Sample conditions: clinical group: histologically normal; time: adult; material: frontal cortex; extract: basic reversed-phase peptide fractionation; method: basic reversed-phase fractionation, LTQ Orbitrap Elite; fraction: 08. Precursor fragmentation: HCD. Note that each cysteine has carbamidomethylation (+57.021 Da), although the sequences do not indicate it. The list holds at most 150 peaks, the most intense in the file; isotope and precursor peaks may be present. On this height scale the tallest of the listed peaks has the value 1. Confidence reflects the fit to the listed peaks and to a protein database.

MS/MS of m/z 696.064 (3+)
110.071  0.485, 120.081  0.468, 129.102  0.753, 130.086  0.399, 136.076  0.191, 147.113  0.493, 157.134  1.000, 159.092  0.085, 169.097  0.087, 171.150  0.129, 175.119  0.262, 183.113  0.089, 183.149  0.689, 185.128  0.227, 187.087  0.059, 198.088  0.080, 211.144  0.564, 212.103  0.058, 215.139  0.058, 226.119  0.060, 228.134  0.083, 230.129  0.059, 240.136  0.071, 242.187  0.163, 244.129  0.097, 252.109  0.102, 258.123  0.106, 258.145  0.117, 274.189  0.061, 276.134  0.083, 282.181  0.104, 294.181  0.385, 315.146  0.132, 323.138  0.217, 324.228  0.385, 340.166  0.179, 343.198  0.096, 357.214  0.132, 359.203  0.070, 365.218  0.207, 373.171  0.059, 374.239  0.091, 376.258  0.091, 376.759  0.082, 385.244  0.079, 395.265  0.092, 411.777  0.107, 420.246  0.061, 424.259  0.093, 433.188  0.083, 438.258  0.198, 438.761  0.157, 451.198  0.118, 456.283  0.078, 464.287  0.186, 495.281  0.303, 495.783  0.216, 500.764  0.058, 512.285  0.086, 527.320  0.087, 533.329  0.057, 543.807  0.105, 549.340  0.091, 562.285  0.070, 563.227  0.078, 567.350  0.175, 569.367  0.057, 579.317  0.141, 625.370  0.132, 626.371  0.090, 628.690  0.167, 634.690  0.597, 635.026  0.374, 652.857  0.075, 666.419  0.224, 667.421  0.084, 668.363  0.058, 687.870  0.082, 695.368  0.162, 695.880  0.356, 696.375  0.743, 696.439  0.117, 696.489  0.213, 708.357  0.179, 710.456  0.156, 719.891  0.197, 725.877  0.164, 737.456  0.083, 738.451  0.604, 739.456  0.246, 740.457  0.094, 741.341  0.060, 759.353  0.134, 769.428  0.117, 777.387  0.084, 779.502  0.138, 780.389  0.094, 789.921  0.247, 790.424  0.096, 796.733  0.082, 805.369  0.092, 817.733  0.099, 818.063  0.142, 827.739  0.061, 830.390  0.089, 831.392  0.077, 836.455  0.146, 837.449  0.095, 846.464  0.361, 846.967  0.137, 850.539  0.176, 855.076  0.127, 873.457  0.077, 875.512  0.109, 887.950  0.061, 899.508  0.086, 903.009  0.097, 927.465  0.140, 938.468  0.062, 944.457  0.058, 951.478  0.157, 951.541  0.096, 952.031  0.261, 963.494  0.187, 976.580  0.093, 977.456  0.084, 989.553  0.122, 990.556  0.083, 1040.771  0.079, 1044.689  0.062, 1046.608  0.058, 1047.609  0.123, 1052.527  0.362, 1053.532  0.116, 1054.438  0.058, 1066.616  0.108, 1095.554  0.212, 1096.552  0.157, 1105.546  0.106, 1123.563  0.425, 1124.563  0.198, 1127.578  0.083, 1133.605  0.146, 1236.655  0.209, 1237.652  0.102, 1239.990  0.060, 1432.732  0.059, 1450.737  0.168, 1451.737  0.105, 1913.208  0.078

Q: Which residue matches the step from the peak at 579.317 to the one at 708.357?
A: The residue mass of glutamate (E) is 129.043, which matches the gap of 129.040.

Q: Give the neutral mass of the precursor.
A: 2085.170 Da, found by subtracting 1.00728 from the m/z and multiplying the difference by 3.

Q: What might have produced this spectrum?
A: ALPLLKDVIATDKEDVAFK - very high

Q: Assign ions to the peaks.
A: [(120.081, "Imm-F"), (129.102, "y1-18"), (130.086, "y1-17"), (147.113, "y1"), (157.134, "a2"), (183.113, "y3^2+"), (185.128, "b2"), (282.181, "b3"), (294.181, "y2"), (324.228, "int LPL"), (343.198, "int KDV"), (357.214, "int LKD"), (365.218, "y3"), (373.171, "int DKE"), (385.244, "int VIAT"), (395.265, "b4"), (456.283, "int LKDV"), (464.287, "y4"), (562.285, "y10^2+"), (567.350, "int PLLKD"), (579.317, "y5"), (634.690, "y17^3+"), (635.026, "y17^3+ iso1"), (666.419, "int PLLKDV"), (667.421, "int PLLKDV iso1"), (668.363, "y12^2+"), (708.357, "y6"), (725.877, "y13^2+"), (789.921, "y14^2+"), (790.424, "y14^2+ iso1"), (836.455, "y7"), (846.464, "y15^2+"), (846.967, "y15^2+ iso1"), (850.539, "b8"), (903.009, "y16^2+"), (951.478, "y8"), (951.541, "y17^2+"), (1052.527, "y9"), (1053.532, "y9 iso1"), (1105.546, "y10-18"), (1123.563, "y10"), (1124.563, "y10 iso1"), (1236.655, "y11"), (1237.652, "y11 iso1"), (1432.732, "y13-18"), (1450.737, "y13"), (1451.737, "y13 iso1")]